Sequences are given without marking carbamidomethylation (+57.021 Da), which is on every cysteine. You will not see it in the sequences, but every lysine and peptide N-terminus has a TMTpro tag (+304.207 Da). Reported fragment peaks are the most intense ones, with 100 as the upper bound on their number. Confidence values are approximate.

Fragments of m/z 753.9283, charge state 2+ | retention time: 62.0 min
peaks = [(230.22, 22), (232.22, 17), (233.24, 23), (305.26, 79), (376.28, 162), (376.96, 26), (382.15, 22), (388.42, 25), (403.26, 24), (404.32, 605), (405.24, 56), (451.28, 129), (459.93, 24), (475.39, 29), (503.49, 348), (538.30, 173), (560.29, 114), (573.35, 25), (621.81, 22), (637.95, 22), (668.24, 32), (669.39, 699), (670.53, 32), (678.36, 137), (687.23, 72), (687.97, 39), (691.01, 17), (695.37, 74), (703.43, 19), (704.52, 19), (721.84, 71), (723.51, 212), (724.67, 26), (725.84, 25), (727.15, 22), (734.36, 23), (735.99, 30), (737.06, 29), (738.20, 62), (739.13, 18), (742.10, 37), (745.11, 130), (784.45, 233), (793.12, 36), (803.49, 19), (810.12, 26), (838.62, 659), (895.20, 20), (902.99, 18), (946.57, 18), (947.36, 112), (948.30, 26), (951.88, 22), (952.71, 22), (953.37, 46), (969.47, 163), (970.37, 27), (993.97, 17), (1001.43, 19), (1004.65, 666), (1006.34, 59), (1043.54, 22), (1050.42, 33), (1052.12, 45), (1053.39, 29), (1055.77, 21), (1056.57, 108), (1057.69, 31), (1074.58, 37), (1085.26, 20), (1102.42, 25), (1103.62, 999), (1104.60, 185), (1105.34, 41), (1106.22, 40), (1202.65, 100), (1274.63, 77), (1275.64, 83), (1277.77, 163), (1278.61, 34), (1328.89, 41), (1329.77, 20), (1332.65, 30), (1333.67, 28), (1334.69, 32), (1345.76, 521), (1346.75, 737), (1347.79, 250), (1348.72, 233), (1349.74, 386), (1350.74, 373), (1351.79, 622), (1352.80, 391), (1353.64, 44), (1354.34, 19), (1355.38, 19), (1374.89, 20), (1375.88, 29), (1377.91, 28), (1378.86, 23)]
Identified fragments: 451.28 (y1 +K), 538.30 (y2 +S), 669.39 (y3 +M), 784.45 (y4 +D), 947.36 (y5 +Y), 1004.65 (y6 +G), 1103.62 (y7 +V), 404.32 (b1 +V), 503.49 (b2 +V), 560.29 (b3 +G), 723.51 (b4 +Y), 838.62 (b5 +D), 969.47 (b6 +M), 1056.57 (b7 +S), 376.28 (a1), 475.39 (a2), 745.11 (precursor-H2O^2+), 405.24 (b1 M+1), 670.53 (y3 M+1), 724.67 (b4 M+1), 948.30 (y5 M+1), 970.37 (b6 M+1), 1057.69 (b7 M+1), 1104.60 (y7 M+1)
Match: VVGYDMSK
Match confidence: very high, 99%
Modified residues: only the fixed ones
Bond coverage: 7 of 7
Source protein: Sterol carrier protein 2 (Scp2, P32020)
Precursor neutral mass: 1505.842 Da

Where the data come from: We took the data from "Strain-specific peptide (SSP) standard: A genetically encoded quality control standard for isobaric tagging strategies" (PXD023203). Biological source: Mus musculus. Sample conditions: material: liver; mixed channels: liver from 8 mouse strains (129S1/SvImJ, A/J, C57BL/6J, CAST/EiJ, NOD/ShiLtJ, NZO/HlLtJ, PWK/PhJ, WSB/EiJ). Protease used: trypsin. The spectra come from Orbitrap Eclipse, and fragmentation was by CID. Fragments were measured at unit resolution, so match them within 0.5 m/z.